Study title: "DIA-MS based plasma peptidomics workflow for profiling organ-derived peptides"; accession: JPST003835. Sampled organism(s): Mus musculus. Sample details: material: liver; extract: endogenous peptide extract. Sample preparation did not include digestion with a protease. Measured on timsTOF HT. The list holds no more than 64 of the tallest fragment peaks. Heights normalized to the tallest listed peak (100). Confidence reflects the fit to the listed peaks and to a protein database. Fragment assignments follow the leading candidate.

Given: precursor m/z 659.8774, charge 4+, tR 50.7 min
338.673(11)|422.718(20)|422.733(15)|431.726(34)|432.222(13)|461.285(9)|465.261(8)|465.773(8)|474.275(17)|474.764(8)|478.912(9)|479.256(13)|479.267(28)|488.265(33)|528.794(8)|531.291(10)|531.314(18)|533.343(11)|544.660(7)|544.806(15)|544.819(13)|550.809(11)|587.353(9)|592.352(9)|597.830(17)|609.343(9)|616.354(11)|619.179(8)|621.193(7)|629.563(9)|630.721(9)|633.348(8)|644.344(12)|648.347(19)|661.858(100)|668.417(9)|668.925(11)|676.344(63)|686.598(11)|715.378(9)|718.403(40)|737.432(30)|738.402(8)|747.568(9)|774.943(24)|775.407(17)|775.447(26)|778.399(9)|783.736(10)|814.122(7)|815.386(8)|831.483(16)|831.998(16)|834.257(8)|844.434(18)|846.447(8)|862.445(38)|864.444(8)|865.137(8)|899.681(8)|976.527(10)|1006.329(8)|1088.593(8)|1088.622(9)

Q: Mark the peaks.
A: b6(2+) at 338.673, b8-H2O(2+) at 422.718, b8(2+) at 431.726, y7(2+) at 461.285, b9-H2O(2+) at 479.256, y13(3+) at 479.267, b9(2+) at 488.265, int(KKYL) at 533.343, b10(2+) at 544.806, y16(3+) at 592.352, y10(2+) at 597.830, y4 at 609.343, y11(2+) at 633.348, a6 at 648.347, y12(2+) at 661.858, b6 at 676.344, y13(2+) at 718.403, y5 at 737.432, y14(2+) at 774.943, b7 at 775.407, y14(2+) isotope at 775.447, y15(2+) at 831.483, b8-H2O at 844.434, b8 at 862.445, b10 at 1088.622

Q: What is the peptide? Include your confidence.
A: [-17.0265]-QELKGHVSIILLGATGDLAKKYLW, 99%

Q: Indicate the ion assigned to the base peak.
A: Ion y12(2+) is the peak at m/z 661.858: the last 12 residues (GATGDLAKKYLW), charge 2+.